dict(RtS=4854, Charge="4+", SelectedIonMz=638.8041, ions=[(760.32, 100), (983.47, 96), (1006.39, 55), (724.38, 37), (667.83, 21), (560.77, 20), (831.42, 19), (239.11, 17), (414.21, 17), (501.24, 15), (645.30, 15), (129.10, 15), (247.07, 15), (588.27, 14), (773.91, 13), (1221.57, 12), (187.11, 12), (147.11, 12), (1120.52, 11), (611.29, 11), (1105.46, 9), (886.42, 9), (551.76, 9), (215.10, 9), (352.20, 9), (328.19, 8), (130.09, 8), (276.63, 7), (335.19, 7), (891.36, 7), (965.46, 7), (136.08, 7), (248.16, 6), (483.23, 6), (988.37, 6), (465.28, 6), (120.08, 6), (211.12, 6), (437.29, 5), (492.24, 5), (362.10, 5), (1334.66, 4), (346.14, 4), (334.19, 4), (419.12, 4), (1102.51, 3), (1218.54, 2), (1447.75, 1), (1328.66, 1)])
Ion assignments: 120.08 (F immonium); 129.10 (y1-H2O); 130.09 (y1-NH3); 147.11 (y1); 187.11 (int. DV-CO); 211.12 (int. TH-CO); 215.10 (int. DV); 239.11 (int. TH); 247.07 (int. DM); 248.16 (y2); 328.19 (int. DVL); 334.19 (int. LTH-H2O); 335.19 (y3); 346.14 (int. MDV); 352.20 (int. LTH); 362.10 (int. DMD); 414.21 (b4); 419.12 (int. GDMD); 465.28 (int. LLTH); 483.23 (b5-H2O); 492.24 (y9 2+); 501.24 (b5); 551.76 (y10-H2O 2+); 560.77 (y10 2+); 588.27 (b6); 611.29 (y11 2+); 645.30 (b7); 667.83 (y12 2+); 724.38 (y13 2+); 760.32 (b8); 773.91 (y14 2+); 831.42 (y15 2+); 886.42 (y8); 891.36 (b9); 965.46 (y9-H2O); 983.47 (y9); 988.37 (b10-H2O); 1006.39 (b10); 1102.51 (y10-H2O); 1105.46 (b11); 1120.52 (y10); 1218.54 (b12); 1221.57 (y11); 1334.66 (y12); 1447.75 (y13)
First choice: RGAESSGDMDVLLTHPSFTSESTK
Est. probability: 99%
Mods: none | Elemental formula: C106H170N30O41S | Theoretical neutral mass: 2551.1860 Da | Mass error: +0.5 ppm | Bonds covered: 16 of 23 | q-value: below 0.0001 | From protein: DNA polymerase beta (POLB, P06746) | Residues: 183-206 | Organism: Homo sapiens | Measured neutral mass: 2551.187 Da

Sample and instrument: The material is from Homo sapiens. Experimental condition: strain: MDA-MB-231; material: cell lysate; extract: RNA pull-down with biotinylated antisense probe, on-bead tryptic digest. Proteins were digested with trypsin. MS/MS on Orbitrap Exploris 480, fragmentation by HCD.